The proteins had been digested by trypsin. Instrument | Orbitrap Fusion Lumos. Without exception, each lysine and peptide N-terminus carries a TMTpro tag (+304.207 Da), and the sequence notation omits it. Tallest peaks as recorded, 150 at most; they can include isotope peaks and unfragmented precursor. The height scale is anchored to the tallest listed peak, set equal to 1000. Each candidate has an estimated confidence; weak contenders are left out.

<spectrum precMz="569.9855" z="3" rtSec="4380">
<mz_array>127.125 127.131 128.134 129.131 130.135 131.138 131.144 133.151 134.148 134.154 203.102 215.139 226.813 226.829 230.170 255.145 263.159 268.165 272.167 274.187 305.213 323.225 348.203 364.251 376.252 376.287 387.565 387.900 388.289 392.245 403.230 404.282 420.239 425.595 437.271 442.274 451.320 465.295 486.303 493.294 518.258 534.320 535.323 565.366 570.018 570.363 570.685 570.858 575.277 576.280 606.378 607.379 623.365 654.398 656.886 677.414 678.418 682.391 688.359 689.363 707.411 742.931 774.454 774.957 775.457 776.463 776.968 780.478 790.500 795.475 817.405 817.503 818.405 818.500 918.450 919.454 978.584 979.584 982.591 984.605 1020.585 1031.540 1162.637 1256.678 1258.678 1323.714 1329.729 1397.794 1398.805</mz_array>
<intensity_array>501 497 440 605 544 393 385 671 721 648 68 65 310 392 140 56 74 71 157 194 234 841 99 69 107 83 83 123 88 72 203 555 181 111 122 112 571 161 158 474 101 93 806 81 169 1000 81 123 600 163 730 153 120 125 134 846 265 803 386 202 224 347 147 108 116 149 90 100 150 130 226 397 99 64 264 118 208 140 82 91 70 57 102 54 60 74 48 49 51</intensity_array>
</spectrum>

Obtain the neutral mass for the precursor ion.
Taking the proton mass 1.00728 off the m/z and then multiplying by 3 gives 1706.935 Da.

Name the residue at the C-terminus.
The residue is arginine (R).

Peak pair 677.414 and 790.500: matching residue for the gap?
The gap equals 113.086 and corresponds to leucine or isoleucine (L/I), which has a residue mass of 113.084.

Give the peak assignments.
274.187 [y2+ +VR], 403.230 [y3+ +E], 518.258 [y4+ +D], 575.277 [y5+ +G], 688.359 [y6+ +L], 817.405 [y7+ +E], 918.450 [y8+ +T], 1031.540 [y9+ +L], 392.245 [b1+ +S], 493.294 [b2+ +T], 606.378 [b3+ +I], 677.414 [b4+ +A], 790.500 [b5+ +L], 1020.585 [b7+ +TE], 364.251 [a1+], 465.295 [a2+], 305.213 [whole tag], 127.125 [reporter], 127.131 [reporter], 128.134 [reporter], 129.131 [reporter], 130.135 [reporter], 131.138 [reporter], 131.144 [reporter], 133.151 [reporter], 134.148 [reporter], 134.154 [reporter], 576.280 [y5+ M+1], 607.379 [b3+ M+1], 678.418 [b4+ M+1], 689.363 [y6+ M+1], 818.405 [y7+ M+1], 919.454 [y8+ M+1]

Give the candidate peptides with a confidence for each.
STIALTELGDEVR
Confidence in the match: 99%